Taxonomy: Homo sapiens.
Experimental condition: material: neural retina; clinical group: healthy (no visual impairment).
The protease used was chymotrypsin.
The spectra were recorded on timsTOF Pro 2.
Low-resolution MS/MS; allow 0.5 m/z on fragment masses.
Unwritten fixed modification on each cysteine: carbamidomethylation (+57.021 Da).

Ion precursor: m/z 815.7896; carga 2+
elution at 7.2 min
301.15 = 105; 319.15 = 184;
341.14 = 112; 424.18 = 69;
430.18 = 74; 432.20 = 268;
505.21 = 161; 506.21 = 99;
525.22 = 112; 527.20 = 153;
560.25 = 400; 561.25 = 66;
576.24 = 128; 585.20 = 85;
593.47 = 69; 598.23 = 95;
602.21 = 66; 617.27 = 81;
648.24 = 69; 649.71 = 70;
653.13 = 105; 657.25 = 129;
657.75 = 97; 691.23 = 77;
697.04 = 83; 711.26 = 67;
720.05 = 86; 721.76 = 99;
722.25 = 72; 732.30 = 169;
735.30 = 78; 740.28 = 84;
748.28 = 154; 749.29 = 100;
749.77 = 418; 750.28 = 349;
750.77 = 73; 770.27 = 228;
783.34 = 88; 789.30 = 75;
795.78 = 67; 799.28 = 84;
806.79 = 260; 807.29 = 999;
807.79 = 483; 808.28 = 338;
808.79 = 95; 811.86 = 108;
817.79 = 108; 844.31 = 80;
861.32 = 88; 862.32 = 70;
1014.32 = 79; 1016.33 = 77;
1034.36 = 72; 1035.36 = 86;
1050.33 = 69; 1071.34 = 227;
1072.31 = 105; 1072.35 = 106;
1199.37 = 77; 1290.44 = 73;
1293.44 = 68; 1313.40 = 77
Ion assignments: 319.15 -> y3 +GEN, 527.20 -> y5 +GE(+21.98), 598.23 -> y6 +A, 770.27 -> y8 +GD, 1014.32 -> y10 +DE, 1071.34 -> y11 +G, 1199.37 -> y12 +Q, 1313.40 -> y13 +N, 432.20 -> b4, 560.25 -> b5 +Q, 617.27 -> b6 +G, 732.30 -> b7 +D, 861.32 -> b8 +E, 844.31 -> b8-NH3, 1016.33 -> b10-NH3, 301.15 -> y3-H2O or b3-NH3, 806.79 -> parent-H2O^2, 561.25 -> b5 iso1, 1072.31 -> y11 iso1
Candidate sequences:
#1 TSENQGDEGDAGEGEN + a sodium ion in place of a proton (+21.982 Da) (site open) (confidence 90%)
From protein: 14-3-3 protein beta/alpha (YWHAB, P31946)
Protein positions: 231-246
Organism: Homo sapiens
Measured neutral mass: 1629.565 Da